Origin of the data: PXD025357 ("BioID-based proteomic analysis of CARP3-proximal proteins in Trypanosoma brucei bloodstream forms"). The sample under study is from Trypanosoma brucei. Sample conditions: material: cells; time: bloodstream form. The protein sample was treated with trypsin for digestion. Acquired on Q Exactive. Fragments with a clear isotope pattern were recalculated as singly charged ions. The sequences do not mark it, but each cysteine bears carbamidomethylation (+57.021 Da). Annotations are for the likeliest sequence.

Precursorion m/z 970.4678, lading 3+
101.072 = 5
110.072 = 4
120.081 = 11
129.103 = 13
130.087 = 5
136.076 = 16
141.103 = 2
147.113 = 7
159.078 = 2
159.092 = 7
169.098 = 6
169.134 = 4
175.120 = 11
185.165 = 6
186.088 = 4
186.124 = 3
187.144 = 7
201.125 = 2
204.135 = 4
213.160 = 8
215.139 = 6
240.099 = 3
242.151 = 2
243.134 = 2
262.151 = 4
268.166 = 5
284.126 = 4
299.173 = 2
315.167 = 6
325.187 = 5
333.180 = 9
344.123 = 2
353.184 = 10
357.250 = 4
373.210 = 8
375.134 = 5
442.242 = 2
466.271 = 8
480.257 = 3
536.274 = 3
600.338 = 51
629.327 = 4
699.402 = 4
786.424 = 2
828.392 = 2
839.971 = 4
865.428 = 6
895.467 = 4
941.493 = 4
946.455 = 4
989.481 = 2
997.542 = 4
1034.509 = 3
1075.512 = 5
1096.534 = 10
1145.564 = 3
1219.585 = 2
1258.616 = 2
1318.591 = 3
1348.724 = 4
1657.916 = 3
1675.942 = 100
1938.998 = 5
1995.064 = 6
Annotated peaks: 147.113 is y1 +K, 204.135 is y2 +G, 333.180 is y3 +E, 600.338 is y6 +PAV, 699.402 is y7 +V, 786.424 is y8 +S, 946.455 is y9 +C, 1075.512 is y10 +E, 1318.591 is y12 +NE, 375.134 is b3 +VDC, 129.103 is y1-H2O, 130.087 is y1-NH3, 186.124 is y2-H2O, 315.167 is y3-H2O, 828.392 is b8-H2O, 268.166 is internal VPA, 373.210 is internal ASTL, 120.081 is imm. F
Potential peptides:
1) VDCVASTLTSFPTLVNEECSVPAVEGK (90%)
Mods: only the fixed ones
Theoretical neutral mass: 2908.3834 Da
Backbone bonds with an ion: 10 of 26
Protein match: DAGKc domain-containing protein (Tb07.27M11.420, Q57WS6)
Protein positions: 590-616
Organism: Trypanosoma brucei
Observed mass: 2908.382 Da
Residues whose order the peaks leave open: V1-C3, V4-V15, N16-E17, P22-V24